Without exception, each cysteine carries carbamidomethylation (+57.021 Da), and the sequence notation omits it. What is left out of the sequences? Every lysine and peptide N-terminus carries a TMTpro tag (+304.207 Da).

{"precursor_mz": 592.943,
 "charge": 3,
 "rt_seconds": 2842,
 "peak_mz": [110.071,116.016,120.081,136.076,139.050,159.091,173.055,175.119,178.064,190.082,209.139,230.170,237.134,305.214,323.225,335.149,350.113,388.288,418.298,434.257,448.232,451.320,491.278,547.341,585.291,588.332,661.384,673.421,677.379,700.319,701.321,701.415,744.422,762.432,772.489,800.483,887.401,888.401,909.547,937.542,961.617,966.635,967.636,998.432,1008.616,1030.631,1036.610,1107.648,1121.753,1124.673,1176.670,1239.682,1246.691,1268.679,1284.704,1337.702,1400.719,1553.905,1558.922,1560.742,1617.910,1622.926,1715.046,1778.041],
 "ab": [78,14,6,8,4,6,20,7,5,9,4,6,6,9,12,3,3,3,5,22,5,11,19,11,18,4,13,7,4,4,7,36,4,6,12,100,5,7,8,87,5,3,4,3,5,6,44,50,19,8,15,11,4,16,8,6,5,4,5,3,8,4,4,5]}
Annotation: 190.082 = y2, 350.113 = y3, 434.257 = b1, 491.278 = b2, 588.332 = b3, 701.415 = b4, 800.483 = b5, 937.542 = b6, 1036.610 = b7, 1107.648 = b8, 173.055 = y2-NH3, 673.421 = a4, 772.489 = a5, 909.547 = a6, 1008.616 = a7, 209.139 = internal VH-CO, 237.134 = internal VH, 110.071 = imm H, 305.214 = whole tag
What it could be:
  EGPLVHVACCCGN, 99%
Modifications: only the fixed ones
Formula: C66[13C]7H118N20[15N]2O23S3
Monoisotopic mass: 1775.8078 Da
Matched intensity: 62%
Precursor neutral mass: 1775.807 Da
Cleavage: one end was not made by the enzyme
Residues whose order the peaks leave open: G12-N13

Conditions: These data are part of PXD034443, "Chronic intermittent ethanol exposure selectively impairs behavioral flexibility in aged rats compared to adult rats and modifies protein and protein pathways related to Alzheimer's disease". Species: Rattus norvegicus. Protease used: trypsin. MS instrument: Q Exactive HF.